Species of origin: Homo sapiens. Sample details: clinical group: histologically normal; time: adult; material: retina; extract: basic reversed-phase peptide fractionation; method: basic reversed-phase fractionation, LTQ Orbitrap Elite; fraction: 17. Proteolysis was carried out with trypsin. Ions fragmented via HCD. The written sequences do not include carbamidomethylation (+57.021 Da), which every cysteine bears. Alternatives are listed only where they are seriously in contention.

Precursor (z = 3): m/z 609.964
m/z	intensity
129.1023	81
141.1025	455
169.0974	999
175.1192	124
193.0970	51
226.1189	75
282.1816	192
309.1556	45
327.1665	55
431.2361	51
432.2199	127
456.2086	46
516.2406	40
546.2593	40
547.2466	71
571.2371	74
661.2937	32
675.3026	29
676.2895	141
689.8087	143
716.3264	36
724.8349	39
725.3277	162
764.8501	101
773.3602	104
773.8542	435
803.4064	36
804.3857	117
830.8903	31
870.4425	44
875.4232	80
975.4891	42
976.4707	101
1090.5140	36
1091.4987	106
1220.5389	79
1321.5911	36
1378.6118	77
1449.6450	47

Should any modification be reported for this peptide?
Yes. To be listed: deamidation on N17.

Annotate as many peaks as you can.
  141.1025 a2
  169.0974 b2
  175.1192 y1
  226.1189 internal PAG
  282.1816 b3
  327.1665 internal PAGT
  432.2199 y4
  456.2086 internal PAGTE
  516.2406 y15^3
  547.2466 y5
  571.2371 internal PAGTED
  661.2937 y12^2
  676.2895 y6
  689.8087 y13^2
  716.3264 y14-H2O^2
  725.3277 y14^2
  764.8501 y15-H2O^2
  773.8542 y15^2
  804.3857 y7
  875.4232 y8
  976.4707 y9
  1091.4987 y10
  1220.5389 y11
  1321.5911 y12
  1378.6118 y13
  1449.6450 y14

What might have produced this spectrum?
PALPAGTEDTAKEDAAN(deam)R
Certainty: very strong, 99%
Alternative assignments: none